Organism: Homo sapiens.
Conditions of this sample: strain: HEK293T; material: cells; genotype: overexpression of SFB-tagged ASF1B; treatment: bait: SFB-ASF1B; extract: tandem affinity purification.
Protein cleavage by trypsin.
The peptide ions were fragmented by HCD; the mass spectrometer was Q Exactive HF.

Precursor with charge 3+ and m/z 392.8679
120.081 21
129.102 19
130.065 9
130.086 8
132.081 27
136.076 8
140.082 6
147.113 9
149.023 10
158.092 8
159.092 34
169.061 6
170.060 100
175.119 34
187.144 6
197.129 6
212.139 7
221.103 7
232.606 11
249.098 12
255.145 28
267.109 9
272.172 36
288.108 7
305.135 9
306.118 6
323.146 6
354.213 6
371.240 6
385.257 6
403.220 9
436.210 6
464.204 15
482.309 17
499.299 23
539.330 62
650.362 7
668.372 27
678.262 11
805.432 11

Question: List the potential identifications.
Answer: WGQHEGPLPR
Confidence in the match: very high
Other contenders: none close

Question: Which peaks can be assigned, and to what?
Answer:
| m/z | ion |
|---|---|
| 539.33 | y5 |
| 272.17 | y2 |
| 159.09 | immonium W |
| 175.12 | y1 |
| 255.15 | y2-NH3 |
| 668.37 | y6 |
| 482.31 | y4 |
| 249.10 | int. HE-H2O |
| 678.26 | b6-NH3 |
| 805.43 | y7 |
| 403.22 | y7++ |
| 267.11 | int. HE |
| 158.09 | y1-NH3 |
| 650.36 | y6-H2O |
| 323.15 | int. GQH |
| 385.26 | y3 |

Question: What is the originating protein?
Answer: PAN2-PAN3 deadenylation complex subunit PAN3 (PAN3, Q58A45), residues 597 to 606.

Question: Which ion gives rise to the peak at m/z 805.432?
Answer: m/z 805.432 is labelled y7, which refers to the last 7 residues (HEGPLPR), charge 1+.

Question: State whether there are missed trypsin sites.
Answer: Missed cleavages: none.